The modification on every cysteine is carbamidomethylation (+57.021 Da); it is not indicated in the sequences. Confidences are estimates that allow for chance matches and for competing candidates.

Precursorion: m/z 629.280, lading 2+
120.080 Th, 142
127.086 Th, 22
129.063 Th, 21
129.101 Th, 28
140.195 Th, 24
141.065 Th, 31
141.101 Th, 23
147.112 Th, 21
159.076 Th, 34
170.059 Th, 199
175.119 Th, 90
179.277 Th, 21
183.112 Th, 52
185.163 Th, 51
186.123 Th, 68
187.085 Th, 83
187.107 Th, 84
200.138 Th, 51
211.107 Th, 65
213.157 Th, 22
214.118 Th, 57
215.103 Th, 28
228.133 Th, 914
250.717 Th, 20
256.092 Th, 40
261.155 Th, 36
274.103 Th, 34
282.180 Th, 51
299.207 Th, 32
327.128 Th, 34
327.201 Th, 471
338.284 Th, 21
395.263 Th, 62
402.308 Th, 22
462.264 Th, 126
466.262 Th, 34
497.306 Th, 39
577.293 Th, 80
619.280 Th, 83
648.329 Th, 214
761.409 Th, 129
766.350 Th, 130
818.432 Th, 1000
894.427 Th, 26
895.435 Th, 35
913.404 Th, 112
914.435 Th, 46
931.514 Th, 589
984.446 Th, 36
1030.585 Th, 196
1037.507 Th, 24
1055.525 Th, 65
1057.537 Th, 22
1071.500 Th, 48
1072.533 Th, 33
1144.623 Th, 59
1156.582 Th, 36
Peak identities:
175.12,y1+
619.28,y4+
766.35,y5+
913.40,y6+
984.45,y7+
1071.50,y8+
274.10,b3+
256.09,b3-H2O+
327.13,b4-H2O+
159.08,a2+
120.08,Imm-F
ID: ADSAFFWEER (0.90)
Bonds covered: 6 of 9 | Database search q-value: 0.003 | Protein: Rho-associated protein kinase let-502 (let-502, P92199) | Residues: 108-117

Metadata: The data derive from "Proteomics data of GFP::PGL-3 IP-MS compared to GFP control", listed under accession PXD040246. The sample originates from Caenorhabditis elegans. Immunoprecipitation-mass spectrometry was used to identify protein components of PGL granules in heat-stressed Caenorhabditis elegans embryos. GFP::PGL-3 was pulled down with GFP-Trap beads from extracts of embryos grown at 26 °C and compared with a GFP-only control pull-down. Experimental condition: material: embryos; treatment: heat stress (26 °C); extract: GFP-Trap immunoprecipitation. The proteins were cleaved with trypsin. Instrument: Orbitrap Exploris 480; fragmentation: HCD.